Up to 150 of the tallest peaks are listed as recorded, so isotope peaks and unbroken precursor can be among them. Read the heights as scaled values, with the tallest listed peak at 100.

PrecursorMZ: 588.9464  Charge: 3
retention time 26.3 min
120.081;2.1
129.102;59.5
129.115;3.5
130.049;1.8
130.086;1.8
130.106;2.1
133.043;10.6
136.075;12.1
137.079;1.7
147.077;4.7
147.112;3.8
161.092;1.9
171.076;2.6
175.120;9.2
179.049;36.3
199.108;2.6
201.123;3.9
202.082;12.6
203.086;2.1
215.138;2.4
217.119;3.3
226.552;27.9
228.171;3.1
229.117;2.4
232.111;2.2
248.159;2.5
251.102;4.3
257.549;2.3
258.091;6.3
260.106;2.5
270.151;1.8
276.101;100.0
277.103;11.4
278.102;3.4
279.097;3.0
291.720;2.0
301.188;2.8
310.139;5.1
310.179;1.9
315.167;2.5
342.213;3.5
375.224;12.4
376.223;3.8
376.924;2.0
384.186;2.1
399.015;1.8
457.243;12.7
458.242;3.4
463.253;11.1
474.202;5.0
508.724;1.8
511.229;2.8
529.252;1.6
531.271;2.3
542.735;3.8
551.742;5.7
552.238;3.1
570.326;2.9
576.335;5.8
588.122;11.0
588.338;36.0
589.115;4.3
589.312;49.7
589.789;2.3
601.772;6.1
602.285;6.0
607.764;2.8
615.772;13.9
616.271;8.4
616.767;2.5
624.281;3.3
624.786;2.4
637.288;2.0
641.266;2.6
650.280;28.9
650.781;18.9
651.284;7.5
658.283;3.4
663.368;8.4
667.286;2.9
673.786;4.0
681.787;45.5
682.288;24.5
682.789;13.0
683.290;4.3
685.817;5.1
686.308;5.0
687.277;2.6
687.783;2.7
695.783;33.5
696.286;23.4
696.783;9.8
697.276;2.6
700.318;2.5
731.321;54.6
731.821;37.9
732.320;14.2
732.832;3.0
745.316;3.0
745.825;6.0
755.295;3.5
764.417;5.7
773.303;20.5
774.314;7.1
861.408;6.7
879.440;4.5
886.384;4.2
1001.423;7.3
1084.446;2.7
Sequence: ERENEDLDTSISQTK
Confidence: good, 90%
Mods: none
Molecular formula: C70H117N21O32
Mass error: +0.0 ppm
Share of listed intensity explained: 17%
Bonds covered: 10 of 14
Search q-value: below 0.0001
Protein match: Rad50/SbcC-type AAA domain-containing protein (Ferpe_1043, H9UCA7)
Protein positions: 603-617
Order not shown by the fragments: E1-E5
Peaks accounted for: 129.102 -> y1-H2O; 773.303 -> b6; 463.253 -> y4; 663.368 -> y6; 1001.423 -> b8; 576.335 -> y5; 764.417 -> y7; 551.742 -> b9++; 686.308 -> b12-H2O++; 879.440 -> y8; 886.384 -> b7; 147.112 -> y1; 376.223 -> y3; 542.735 -> b9-H2O++; 129.115 -> immonium R; 755.295 -> b6-H2O; 658.283 -> b5; 745.316 -> a6; 511.229 -> b4-H2O; 1084.446 -> b9-H2O; 641.266 -> b5-NH3; 248.159 -> y2; 130.086 -> y1-NH3

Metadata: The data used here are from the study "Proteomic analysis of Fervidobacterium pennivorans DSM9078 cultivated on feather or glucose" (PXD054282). The sample under study is from Fervidobacterium pennivorans DSM 9078. Sample details: strain: DSM 9078; genome: CP003260. The enzyme used for digestion was trypsin. Analysis was carried out on Orbitrap Exploris 480.